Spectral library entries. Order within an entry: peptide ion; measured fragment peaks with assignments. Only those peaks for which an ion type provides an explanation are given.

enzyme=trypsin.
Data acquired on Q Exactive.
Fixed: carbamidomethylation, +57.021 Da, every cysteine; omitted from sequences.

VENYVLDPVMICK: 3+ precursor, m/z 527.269
mz 307.14 intensity 1000 y2, mz 136.08 intensity 870 immonium Y, mz 229.12 intensity 645 b2, mz 343.16 intensity 583 b3, mz 169.13 intensity 570 internal-PV-CO,
mz 197.13 intensity 559 internal-PV, mz 551.27 intensity 504 y4, mz 129.10 intensity 420 y1-H2O, mz 201.12 intensity 413 a2, mz 250.12 intensity 395 internal-NY-CO,
mz 420.23 intensity 301 y3, mz 506.23 intensity 273 b4, mz 328.17 intensity 261 internal-PVM, mz 147.11 intensity 252 y1, mz 650.34 intensity 183 y5,
mz 747.39 intensity 168 y6, mz 377.18 intensity 156 internal-NYV, mz 244.09 intensity 154 internal-EN, mz 133.04 intensity 153 immonium C(cam), mz 478.23 intensity 148 a4,
mz 407.16 intensity 107 internal-ENY, mz 290.12 intensity 102 y2-NH3, mz 278.11 intensity 96 internal-NY, mz 102.06 intensity 94 immonium E, mz 130.09 intensity 89 y1-NH3,
mz 374.20 intensity 85 y6^2, mz 312.15 intensity 84 internal-DPV
Reliability: 0.99

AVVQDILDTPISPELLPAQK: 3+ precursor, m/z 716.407
mz 443.26 intensity 1000 y4, mz 129.10 intensity 491 y1-H2O, mz 895.54 intensity 420 y8, mz 171.11 intensity 335 b2, mz 143.12 intensity 284 a2,
mz 227.10 intensity 281 internal-PE, mz 183.15 intensity 222 internal-PI-CO, mz 343.16 intensity 205 internal-VQD, mz 982.55 intensity 161 y9, mz 101.07 intensity 161 immonium Q,
mz 556.35 intensity 159 y5, mz 340.19 intensity 152 internal-PEL, mz 669.43 intensity 151 y6, mz 298.18 intensity 137 internal-PIS, mz 297.16 intensity 132 internal-PAQ,
mz 228.13 intensity 130 internal-VQ, mz 275.17 intensity 126 y2, mz 258.14 intensity 119 y2-NH3, mz 244.09 intensity 118 internal-QD, mz 199.11 intensity 113 internal-TP,
mz 626.35 intensity 104 b6, mz 513.27 intensity 102 b5, mz 211.15 intensity 99 internal-PI, mz 314.13 intensity 88 internal-DTP, mz 270.18 intensity 87 b3,
mz 798.47 intensity 87 y7, mz 257.16 intensity 84 y2-H2O, mz 185.09 intensity 82 internal-SP, mz 346.21 intensity 82 y3
Reliability: 0.99

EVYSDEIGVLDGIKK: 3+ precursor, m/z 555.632
mz 136.08 intensity 1000 immonium Y, mz 829.52 intensity 416 y8, mz 201.12 intensity 344 a2, mz 129.10 intensity 320 y1-H2O, mz 673.43 intensity 195 y6,
mz 332.11 intensity 181 internal-SDE, mz 445.31 intensity 161 y4, mz 203.07 intensity 154 internal-SD, mz 275.21 intensity 139 y2, mz 245.08 intensity 127 internal-DE,
mz 560.34 intensity 111 y5, mz 942.60 intensity 107 y9, mz 223.11 intensity 90 internal-YS-CO, mz 102.06 intensity 84 a1, mz 286.14 intensity 65 internal-LDG,
mz 229.12 intensity 60 b2, mz 147.11 intensity 58 y1, mz 348.12 intensity 55 internal-YSD-H2O, mz 366.13 intensity 55 internal-YSD, mz 527.32 intensity 52 y10-H2O^2,
mz 495.17 intensity 46 internal-YSDE, mz 772.50 intensity 44 y7, mz 251.10 intensity 43 internal-YS, mz 130.09 intensity 40 y1-NH3, mz 175.07 intensity 39 internal-SD-CO,
mz 211.11 intensity 37 b2-H2O, mz 217.08 intensity 36 internal-DE-CO, mz 1273.70 intensity 36 y12, mz 1071.64 intensity 28 y10, mz 257.20 intensity 28 y2-H2O
Reliability: 0.99

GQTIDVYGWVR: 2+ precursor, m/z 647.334
mz 894.45 intensity 1000 y7, mz 186.09 intensity 545 b2, mz 680.35 intensity 507 y5, mz 779.42 intensity 460 y6, mz 1108.58 intensity 330 y9,
mz 169.06 intensity 299 b2-NH3, mz 269.12 intensity 275 b3-H2O, mz 1007.53 intensity 271 y8, mz 175.12 intensity 270 y1, mz 187.14 intensity 214 internal-TI-CO,
mz 136.08 intensity 194 immonium Y, mz 517.29 intensity 173 y4, mz 287.14 intensity 165 b3, mz 215.14 intensity 76 internal-TI, mz 270.11 intensity 49 b3-NH3,
mz 330.16 intensity 47 internal-TID, mz 257.16 intensity 44 y2-NH3, mz 435.19 intensity 41 internal-DVYG, mz 158.09 intensity 37 a2, mz 101.07 intensity 37 immonium Q,
mz 443.24 intensity 36 y3-NH3, mz 407.17 intensity 36 internal-YGW
Reliability: 0.99

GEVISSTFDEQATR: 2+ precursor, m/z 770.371
mz 1141.52 intensity 1000 y10, mz 187.07 intensity 657 b2, mz 286.14 intensity 463 b3, mz 1054.48 intensity 363 y9, mz 604.31 intensity 339 y5,
mz 1254.60 intensity 265 y11, mz 866.40 intensity 210 y7, mz 967.45 intensity 187 y8, mz 159.08 intensity 161 a2, mz 719.33 intensity 158 y6,
mz 475.26 intensity 125 y4, mz 175.12 intensity 112 y1, mz 185.17 intensity 108 internal-VI-CO, mz 258.15 intensity 108 a3, mz 201.12 intensity 70 internal-IS,
mz 1123.50 intensity 50 y10-H2O, mz 347.20 intensity 48 y3, mz 1124.49 intensity 41 y10-NH3, mz 276.17 intensity 38 y2, mz 102.06 intensity 36 immonium E,
mz 120.08 intensity 32 immonium F, mz 258.11 intensity 30 internal-EQ, mz 458.24 intensity 29 y4-NH3, mz 213.16 intensity 27 internal-VI, mz 586.29 intensity 27 y5-H2O,
mz 173.13 intensity 27 internal-IS-CO, mz 183.11 intensity 25 internal-IS-H2O, mz 158.09 intensity 25 y1-NH3, mz 240.10 intensity 20 internal-EQ-H2O, mz 229.12 intensity 19 internal-EV
Reliability: 0.99